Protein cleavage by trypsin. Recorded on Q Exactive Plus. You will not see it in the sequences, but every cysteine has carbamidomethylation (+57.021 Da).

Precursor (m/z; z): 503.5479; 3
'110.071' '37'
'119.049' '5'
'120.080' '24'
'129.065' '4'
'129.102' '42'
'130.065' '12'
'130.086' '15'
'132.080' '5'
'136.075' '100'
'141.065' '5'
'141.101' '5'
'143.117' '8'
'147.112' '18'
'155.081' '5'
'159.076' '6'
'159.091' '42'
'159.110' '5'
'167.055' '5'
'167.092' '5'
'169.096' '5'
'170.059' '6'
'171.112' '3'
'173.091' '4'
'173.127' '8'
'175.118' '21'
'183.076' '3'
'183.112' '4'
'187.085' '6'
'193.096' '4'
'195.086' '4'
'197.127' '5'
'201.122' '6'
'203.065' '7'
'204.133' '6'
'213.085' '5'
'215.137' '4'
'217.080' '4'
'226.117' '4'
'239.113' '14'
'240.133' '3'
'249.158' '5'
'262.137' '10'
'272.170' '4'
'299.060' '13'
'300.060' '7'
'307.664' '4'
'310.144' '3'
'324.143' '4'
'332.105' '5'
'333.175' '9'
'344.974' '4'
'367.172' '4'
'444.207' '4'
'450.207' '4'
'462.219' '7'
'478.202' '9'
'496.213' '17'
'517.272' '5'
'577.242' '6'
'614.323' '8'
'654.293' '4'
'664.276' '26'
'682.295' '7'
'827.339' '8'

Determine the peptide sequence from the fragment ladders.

The precursor at m/z 503.5479, charge 3+, has a neutral mass of 1507.622 Da.

The y ladder begins at 19.018 (water plus a proton) and is read from the C-terminus:
y1 147.112: +128.094 = K
y2 262.137: +115.025 = D
y3 333.175: +71.038 = A
y4 462.219: +129.044 = E
y5 577.242: +115.023 = D
y6 664.276: +87.034 = S
y7 827.339: +163.063 = Y
Whole peptide (MH+) minus the last y ion: 681.29 = an unassigned stretch

b series read N-terminus first; origin at a proton (1.007):
b2 239.113: +238.106 = tentatively H + T, order unknown
b ion 367.172: +128.059 = tentatively Q, or A + G, order unknown
b ion 496.213: +129.041 = E
b ion 682.295: +186.082 = W

The steps fix <gap 238.106><gap 128.059>EWYSDEADK, where a mass stands for residues that they leave open.

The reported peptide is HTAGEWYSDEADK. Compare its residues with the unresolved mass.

238.106 = HT (calculated 238.107)
128.059 = AG (calculated 128.059)
The peptide's calculated mass is 1507.622 Da.

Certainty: 99%
Ions assigned:
- imm(Y), 136.08
- y1-H2O, 129.10
- imm(W), 159.09
- imm(H), 110.07
- y6, 664.28
- y1, 147.11
- b5, 496.21
- y1-NH3, 130.09
- b2, 239.11
- y2, 262.14
- y3, 333.18
- b5-H2O, 478.20
- y7, 827.34
- y4, 462.22
- internal-SD, 203.07
- b6, 682.30
- y5, 577.24
- internal-SDE, 332.11
- y3²⁺, 167.09
- internal-TA-H2O, 155.08
- y4-H2O, 444.21
- a6, 654.29
- internal-TA, 173.09
- internal-AG, 129.07
- b4, 367.17